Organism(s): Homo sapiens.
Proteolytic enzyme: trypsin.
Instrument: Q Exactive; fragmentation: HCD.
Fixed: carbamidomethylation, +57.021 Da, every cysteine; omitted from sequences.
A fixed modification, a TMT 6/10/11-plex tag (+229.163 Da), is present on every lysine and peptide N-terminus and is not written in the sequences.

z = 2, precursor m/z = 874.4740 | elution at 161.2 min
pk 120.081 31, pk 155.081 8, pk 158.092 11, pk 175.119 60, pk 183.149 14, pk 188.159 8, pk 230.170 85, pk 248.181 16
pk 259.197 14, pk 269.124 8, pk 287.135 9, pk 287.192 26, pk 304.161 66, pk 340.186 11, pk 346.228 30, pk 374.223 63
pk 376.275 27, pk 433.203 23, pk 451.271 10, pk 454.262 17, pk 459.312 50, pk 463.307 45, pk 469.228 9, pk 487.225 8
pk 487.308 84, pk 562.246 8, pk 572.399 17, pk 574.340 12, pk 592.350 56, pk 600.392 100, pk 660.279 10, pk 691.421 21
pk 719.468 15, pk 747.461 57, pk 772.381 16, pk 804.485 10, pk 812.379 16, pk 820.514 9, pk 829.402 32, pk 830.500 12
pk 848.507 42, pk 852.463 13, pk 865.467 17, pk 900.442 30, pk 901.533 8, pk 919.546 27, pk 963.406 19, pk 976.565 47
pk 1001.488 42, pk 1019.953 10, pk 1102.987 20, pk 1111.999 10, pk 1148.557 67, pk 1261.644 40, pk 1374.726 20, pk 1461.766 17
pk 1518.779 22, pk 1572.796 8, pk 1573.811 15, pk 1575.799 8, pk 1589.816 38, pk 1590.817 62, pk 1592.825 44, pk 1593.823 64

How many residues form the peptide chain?
It contains 14 residues.

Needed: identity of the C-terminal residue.
R = arginine.

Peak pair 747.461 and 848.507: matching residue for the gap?
Gap of 101.046 observed, consistent with residue mass 101.048 for threonine (T).

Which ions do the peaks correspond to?
y1 +R: 175.12
y2 +E: 304.16
y3 +E: 433.20
y4 +E: 562.25
y6 +PL: 772.38
y7 +G: 829.40
y8 +A: 900.44
y9 +T: 1001.49
y10 +F: 1148.56
y11 +L: 1261.64
y12 +L: 1374.73
y13 +S: 1461.77
b1 +G: 287.19
b2 +S: 374.22
b3 +L: 487.31
b4 +L: 600.39
b5 +F: 747.46
b6 +T: 848.51
b7 +A: 919.55
b8 +G: 976.57
y1-NH3: 158.09
y2-NH3: 287.14
y7-NH3: 812.38
b6-H2O: 830.50
b7-H2O: 901.53
a1: 259.20
a2: 346.23
a3: 459.31
a4: 572.40
a5: 719.47
a6: 820.51
p-H2O++: 865.47
int(GP): 155.08
int(PLE): 340.19
int(PLEE): 469.23
imm F: 120.08
whole tag: 230.17

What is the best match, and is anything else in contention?
GSLLFTAGPLEEER, probability 0.99

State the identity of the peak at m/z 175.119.
Identity of m/z 175.119: y1 - the last residue (R), charge 1+.

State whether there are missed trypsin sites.
No missed sites.